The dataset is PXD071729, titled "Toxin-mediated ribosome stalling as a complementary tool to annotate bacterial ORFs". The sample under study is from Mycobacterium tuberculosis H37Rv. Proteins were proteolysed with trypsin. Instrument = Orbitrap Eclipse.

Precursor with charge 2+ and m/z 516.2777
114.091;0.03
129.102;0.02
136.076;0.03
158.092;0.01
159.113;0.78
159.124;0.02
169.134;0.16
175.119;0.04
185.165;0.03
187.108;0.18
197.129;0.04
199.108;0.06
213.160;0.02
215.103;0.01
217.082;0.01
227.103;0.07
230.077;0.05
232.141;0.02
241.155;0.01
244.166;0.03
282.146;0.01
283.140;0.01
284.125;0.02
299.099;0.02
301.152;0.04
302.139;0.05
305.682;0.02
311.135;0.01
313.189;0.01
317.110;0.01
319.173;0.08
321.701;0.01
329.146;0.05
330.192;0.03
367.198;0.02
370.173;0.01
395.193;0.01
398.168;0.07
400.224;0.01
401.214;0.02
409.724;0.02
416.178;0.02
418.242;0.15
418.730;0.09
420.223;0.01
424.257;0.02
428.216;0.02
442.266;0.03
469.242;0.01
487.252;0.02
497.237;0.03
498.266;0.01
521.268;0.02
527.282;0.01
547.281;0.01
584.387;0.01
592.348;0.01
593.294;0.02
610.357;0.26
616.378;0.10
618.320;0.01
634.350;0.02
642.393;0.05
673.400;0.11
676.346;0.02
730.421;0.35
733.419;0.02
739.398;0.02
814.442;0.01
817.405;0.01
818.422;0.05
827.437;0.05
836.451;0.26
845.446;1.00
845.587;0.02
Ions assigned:
175.119 → y1 +R
232.141 → y2 +G
319.173 → y3 +S
418.242 → y4 +V
616.378 → y6 +VV
673.400 → y7 +G
730.421 → y8 +G
845.446 → y9 +D
187.108 → b2 +SV
302.139 → b3 +D
416.178 → b5 +GG
158.092 → y1-NH3
401.214 → y4-NH3
827.437 → y9-H2O
284.125 → b3-H2O
398.168 → b5-H2O
497.237 → b6-H2O
159.113 → a2
215.103 → int(VD)
230.077 → int(DGG)
313.189 → int(GGVV)
329.146 → int(VDGG)
Proposed sequence: SVDGGVVVSGR 0.99
PTMs: none
Calculated monoisotopic mass: 1030.5407 Da
Mass error: +0.1 ppm
Share of listed intensity explained: 64%
From protein: Hydroxylase (Rv3094c, O05773)
Position in protein: 123-133
Organism: Mycobacterium tuberculosis
Order not shown by the fragments: S1-V2